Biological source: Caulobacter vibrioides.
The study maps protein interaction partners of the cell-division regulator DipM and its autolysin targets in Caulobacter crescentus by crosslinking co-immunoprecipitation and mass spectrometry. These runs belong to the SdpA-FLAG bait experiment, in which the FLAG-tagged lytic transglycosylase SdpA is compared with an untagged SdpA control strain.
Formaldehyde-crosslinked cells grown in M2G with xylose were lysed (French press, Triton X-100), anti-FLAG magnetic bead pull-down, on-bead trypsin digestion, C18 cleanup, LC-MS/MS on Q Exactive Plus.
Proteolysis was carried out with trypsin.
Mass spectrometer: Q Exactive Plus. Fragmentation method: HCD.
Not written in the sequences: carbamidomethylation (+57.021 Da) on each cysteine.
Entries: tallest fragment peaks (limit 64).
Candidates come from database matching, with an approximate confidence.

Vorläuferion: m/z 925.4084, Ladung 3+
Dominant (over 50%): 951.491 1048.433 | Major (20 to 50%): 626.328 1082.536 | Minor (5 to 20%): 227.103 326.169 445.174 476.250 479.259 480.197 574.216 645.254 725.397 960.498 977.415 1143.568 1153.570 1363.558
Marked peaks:
- 479.259: y4
- 626.328: y5 +F
- 725.397: y6 +V
- 951.491: y8 +PE
- 476.250: y8^2+
- 1082.536: y9 +M
- 1153.570: y10 +A
- 1048.433: b10
- 1363.558: b13 +PSM
- 480.197: b9-H2O^2+
- 227.103: int. PE
- 326.169: int. PEV
- 445.174: int. PSME
- 574.216: int. PSMEE
- 645.254: int. PSMEEA
What it could be:
* AAREEM[+15.9949]GDTAPSMEEAMPEVFGQFK (fairly confident)
Formula: C117H180N30O42S3; Precursor mass error: +0.0 ppm; Explained intensity: 94%; Backbone bonds with an ion: 8 of 24; Organism: Caulobacter vibrioides